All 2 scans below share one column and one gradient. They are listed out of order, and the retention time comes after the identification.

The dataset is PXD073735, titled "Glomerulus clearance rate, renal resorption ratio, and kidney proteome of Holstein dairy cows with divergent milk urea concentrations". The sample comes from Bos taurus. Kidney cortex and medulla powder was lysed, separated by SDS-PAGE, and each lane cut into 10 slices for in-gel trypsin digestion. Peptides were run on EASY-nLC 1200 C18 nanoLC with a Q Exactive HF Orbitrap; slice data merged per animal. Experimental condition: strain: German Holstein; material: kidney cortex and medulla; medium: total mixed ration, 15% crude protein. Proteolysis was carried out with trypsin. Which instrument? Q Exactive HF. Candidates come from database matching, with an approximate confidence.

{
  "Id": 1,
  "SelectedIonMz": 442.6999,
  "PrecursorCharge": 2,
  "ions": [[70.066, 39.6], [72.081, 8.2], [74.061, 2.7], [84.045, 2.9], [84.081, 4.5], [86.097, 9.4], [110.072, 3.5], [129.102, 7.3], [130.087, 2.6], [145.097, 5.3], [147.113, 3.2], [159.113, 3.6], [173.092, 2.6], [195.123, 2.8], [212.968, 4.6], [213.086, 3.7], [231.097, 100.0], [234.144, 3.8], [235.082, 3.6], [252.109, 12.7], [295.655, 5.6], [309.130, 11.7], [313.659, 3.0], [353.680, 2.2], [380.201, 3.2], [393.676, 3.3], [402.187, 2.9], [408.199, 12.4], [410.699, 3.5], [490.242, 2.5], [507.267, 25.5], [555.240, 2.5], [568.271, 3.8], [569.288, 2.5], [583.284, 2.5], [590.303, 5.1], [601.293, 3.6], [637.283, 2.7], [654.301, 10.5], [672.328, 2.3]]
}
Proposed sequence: NHGVVM(ox)PD
Certainty: 99%
Competing matches: none
Ion assignments:
| m/z | ion |
|---|---|
| 231.097 | y2 |
| 252.109 | b2 |
| 309.130 | b3 |
| 408.199 | b4 |
| 507.267 | b5 |
| 654.301 | b6 |
| 213.086 | y2-H2O |
| 235.082 | b2-NH3 |
| 490.242 | b5-NH3 |
| 590.303 | b6-CH4SO |
| 380.201 | a4 |
| 410.699 | precursor-CH4SO++ |
| 70.066 | immonium P |
| 72.081 | immonium V |
| 110.072 | immonium H |
Recorded at 13.0 min

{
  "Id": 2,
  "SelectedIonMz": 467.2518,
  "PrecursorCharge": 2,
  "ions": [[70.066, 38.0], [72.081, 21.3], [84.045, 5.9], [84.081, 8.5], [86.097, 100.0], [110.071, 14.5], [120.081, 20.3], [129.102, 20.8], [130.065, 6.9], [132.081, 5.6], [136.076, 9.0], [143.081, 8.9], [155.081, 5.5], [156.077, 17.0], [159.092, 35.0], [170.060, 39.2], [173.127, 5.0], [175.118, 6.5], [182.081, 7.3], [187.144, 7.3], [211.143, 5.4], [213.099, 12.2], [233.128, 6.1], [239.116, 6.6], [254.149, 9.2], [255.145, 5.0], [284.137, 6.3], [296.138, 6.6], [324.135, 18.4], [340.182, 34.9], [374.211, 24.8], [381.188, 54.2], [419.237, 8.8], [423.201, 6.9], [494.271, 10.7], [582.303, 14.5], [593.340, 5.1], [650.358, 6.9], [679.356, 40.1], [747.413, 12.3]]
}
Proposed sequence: WPGVLPAGH
Certainty: 99%
Competing matches: none
Ion assignments:
| m/z | ion |
|---|---|
| 156.077 | y1 |
| 213.099 | y2 |
| 381.188 | y4 |
| 494.271 | y5 |
| 593.340 | y6 |
| 747.413 | y8 |
| 374.211 | y8++ |
| 284.137 | b2 |
| 650.358 | b6 |
| 155.081 | int. PG |
| 211.143 | int. LP |
| 254.149 | int. PGV |
| 70.066 | immonium P |
| 72.081 | immonium V |
| 86.097 | immonium L/I |
| 110.071 | immonium H |
| 159.092 | immonium W |
Recorded at 49.4 min